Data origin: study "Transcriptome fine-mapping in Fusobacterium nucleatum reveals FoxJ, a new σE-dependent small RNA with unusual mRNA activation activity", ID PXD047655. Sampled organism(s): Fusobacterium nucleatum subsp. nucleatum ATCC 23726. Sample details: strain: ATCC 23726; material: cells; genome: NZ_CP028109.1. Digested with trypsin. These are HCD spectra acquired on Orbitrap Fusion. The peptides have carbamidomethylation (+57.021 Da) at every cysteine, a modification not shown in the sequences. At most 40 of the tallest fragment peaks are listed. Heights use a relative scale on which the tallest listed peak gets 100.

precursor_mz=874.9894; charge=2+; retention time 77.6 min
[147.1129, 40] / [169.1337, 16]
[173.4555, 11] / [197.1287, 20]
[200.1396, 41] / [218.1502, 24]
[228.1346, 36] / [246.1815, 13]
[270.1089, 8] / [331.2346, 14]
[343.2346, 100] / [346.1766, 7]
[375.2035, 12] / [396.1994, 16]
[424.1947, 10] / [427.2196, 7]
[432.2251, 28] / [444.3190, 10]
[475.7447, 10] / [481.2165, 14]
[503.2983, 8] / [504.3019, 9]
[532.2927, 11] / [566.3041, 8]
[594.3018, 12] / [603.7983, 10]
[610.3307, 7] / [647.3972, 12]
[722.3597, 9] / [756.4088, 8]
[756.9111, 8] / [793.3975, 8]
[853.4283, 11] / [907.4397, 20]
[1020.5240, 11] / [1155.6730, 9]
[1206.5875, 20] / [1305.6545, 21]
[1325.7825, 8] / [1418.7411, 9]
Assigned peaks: 147.1129 is y1 +K, 218.1502 is y2 +A, 331.2346 is y3 +I, 444.3190 is y4 +I, 1155.6730 is y13, 1325.7825 is y15 +GL, 424.1947 is b5, 481.2165 is b6 +G, 594.3018 is b7 +L, 722.3597 is b9 +GA, 793.3975 is b10 +A, 907.4397 is b12 +GG, 1020.5240 is b13 +I, 1206.5875 is b15 +EG, 603.7983 is b15++, 1305.6545 is b16 +V, 1418.7411 is b17 +I, 200.1396 is y2-H2O, 396.1994 is a5, 566.3041 is a7, 228.1346 is internal GLG
Best match: GATGHGLGAAGGIEGVIIAK
ID confidence: secure
Modifications: none
Bonds covered: 12 of 19
Protein match: 3-oxoacyl-[acyl-carrier-protein] synthase 2 (fabF, D5RC74)
Position in protein: 336-355